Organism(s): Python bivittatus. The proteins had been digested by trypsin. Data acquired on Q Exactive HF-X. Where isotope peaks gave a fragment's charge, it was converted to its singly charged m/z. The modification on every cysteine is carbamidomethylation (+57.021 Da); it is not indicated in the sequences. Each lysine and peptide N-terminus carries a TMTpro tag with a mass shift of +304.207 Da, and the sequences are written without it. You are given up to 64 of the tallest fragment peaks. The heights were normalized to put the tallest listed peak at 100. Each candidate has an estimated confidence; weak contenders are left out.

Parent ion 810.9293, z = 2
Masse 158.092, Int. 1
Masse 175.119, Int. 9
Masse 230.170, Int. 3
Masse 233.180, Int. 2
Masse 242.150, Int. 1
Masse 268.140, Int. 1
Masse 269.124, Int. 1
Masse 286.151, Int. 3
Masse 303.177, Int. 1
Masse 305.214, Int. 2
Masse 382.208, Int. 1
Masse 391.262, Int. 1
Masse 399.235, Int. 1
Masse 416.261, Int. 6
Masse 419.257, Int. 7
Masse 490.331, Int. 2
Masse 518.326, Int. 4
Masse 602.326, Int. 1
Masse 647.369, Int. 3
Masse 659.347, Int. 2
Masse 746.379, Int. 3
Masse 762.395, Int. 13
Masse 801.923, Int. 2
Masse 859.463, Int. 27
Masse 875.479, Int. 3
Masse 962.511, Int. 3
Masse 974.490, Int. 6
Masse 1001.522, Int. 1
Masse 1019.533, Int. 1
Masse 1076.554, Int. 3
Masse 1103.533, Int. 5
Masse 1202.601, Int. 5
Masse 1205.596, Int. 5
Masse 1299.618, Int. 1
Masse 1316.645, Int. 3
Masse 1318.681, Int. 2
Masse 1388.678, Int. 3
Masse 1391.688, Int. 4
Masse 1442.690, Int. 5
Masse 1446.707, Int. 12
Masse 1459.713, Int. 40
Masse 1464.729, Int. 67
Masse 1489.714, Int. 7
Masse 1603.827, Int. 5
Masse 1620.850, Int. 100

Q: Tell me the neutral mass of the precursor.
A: It comes to 1619.844 Da, via (m/z − 1.00728) × 2.

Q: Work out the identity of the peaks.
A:
m/z 175.12: y1+
m/z 303.18: y2+
m/z 416.26: y3+
m/z 602.33: y5+
m/z 659.35: y6+
m/z 746.38: y7+
m/z 859.46: y8+
m/z 974.49: y9+
m/z 1103.53: y10+
m/z 1202.60: y11+
m/z 419.26: b1+
m/z 518.33: b2+
m/z 647.37: b3+
m/z 762.40: b4+
m/z 875.48: b5+
m/z 962.51: b6+
m/z 1019.53: b7+
m/z 1076.55: b8+
m/z 1205.60: b9+
m/z 1318.68: b10+
m/z 158.09: y1-NH3+
m/z 286.15: y2-NH3+
m/z 399.24: y3-NH3+
m/z 1001.52: b7-H2O+
m/z 391.26: a1+
m/z 490.33: a2+
m/z 801.92: p-H2O++
m/z 1620.85: p+
m/z 305.21: intact tag

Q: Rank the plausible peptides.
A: NVEDLSGGELQR
Match confidence: 0.99

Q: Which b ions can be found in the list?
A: b1, b2, b3, b4, b5, b6, b7, b8, b9 and b10.

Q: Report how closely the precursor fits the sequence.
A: Theory gives m/z 810.9293; the error is then +0.1 ppm.